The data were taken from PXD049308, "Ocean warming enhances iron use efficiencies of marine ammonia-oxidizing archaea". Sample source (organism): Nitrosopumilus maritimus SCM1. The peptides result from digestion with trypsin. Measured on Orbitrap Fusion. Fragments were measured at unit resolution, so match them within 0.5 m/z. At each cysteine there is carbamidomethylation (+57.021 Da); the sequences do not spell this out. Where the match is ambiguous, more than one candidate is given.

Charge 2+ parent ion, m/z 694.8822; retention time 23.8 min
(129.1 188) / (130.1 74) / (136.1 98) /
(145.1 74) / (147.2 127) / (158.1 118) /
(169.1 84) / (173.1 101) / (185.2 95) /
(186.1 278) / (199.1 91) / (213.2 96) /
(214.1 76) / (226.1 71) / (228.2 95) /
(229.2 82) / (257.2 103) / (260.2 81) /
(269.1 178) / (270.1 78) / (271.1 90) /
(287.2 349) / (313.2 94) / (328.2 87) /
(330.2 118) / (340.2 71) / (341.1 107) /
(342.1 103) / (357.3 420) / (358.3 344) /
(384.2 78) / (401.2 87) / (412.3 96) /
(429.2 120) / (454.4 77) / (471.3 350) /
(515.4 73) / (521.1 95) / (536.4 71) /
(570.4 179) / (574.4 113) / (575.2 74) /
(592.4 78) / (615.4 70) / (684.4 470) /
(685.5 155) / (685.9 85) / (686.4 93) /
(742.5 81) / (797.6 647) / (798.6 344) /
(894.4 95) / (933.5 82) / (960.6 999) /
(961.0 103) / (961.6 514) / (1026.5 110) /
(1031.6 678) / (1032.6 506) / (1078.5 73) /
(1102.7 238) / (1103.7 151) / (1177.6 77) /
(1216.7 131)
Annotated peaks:
* 147.2 = y1 +K
* 260.2 = y2 +I
* 357.3 = y3 +P
* 471.3 = y4 +N
* 570.4 = y5 +V
* 684.4 = y6 +N
* 797.6 = y7 +L
* 960.6 = y8 +Y
* 1031.6 = y9 +A
* 1102.7 = y10 +A
* 1216.7 = y11 +N
* 173.1 = b2 +AT
* 287.2 = b3 +N
* 429.2 = b5 +AA
* 592.4 = b6 +Y
* 129.1 = y1-18
* 454.4 = y4-17
* 269.1 = b3-18
* 341.1 = b4-17
* 412.3 = b5-17
* 145.1 = a2
* 330.2 = a4
* 401.2 = a5
* 685.9 = parent-18^2+
* 136.1 = imm(Y)
* 685.5 = y6 isotope
* 798.6 = y7 isotope
* 1103.7 = y10 isotope
Peptide: ATNAAYLNVNPIK
Match confidence: 99%
Alternative assignments: none close
Modifications: none
Molecular formula: C62H101N17O19
Monoisotopic mass: 1387.7460 Da
Error: +2.8 ppm
Explained intensity: 60%
Cleavages seen: 11 of 12
From protein: Small ribosomal subunit protein uS5 (Nmar_0399, A9A596)
Residues: 139-151
Taxon: Nitrosopumilus maritimus
Observed mass: 1387.750 Da
Order taken from the database: A1-T2